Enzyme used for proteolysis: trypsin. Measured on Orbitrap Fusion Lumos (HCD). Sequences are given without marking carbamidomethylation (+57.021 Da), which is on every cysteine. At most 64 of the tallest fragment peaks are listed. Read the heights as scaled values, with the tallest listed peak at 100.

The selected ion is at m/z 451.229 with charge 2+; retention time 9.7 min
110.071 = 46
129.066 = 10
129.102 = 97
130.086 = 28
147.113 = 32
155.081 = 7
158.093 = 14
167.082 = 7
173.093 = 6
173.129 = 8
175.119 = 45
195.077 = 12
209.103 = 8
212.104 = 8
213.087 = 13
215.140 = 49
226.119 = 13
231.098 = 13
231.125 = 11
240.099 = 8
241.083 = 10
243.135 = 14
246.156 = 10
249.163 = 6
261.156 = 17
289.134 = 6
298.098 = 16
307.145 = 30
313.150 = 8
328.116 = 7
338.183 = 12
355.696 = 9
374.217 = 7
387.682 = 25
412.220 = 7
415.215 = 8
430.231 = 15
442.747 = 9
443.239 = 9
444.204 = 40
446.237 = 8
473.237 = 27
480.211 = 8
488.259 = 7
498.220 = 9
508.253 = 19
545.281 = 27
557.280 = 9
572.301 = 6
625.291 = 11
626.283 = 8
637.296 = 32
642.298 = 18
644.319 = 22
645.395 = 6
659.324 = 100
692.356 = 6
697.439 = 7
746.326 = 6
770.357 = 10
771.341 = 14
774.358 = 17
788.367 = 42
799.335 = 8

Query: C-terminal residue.
The residue is arginine (R).

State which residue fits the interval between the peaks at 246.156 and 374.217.
The difference is 128.061, which corresponds to glutamine (Q), residue mass 128.059.

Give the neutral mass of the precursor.
Take the m/z, subtract 1.00728, multiply what remains by 2, and you get 900.443 Da.

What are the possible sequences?
LENGNQAR - 0.99

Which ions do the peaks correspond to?
158.093 y1-NH3, 175.119 y1, 215.140 a2, 243.135 b2, 246.156 y2, 374.217 y3, 488.259 y4, 545.281 y5, 642.298 y6-NH3, 659.324 y6, 770.357 y7-H2O, 771.341 y7-NH3, 788.367 y7

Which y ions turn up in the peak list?
y1, y2, y3, y4, y5, y6 and y7.

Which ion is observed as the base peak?
Identity of m/z 659.324: y6 - the last 6 residues (NGNQAR), charge 1+.

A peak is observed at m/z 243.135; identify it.
The peak at m/z 243.135 belongs to b2, i.e. the first 2 residues (LE), charge 1+.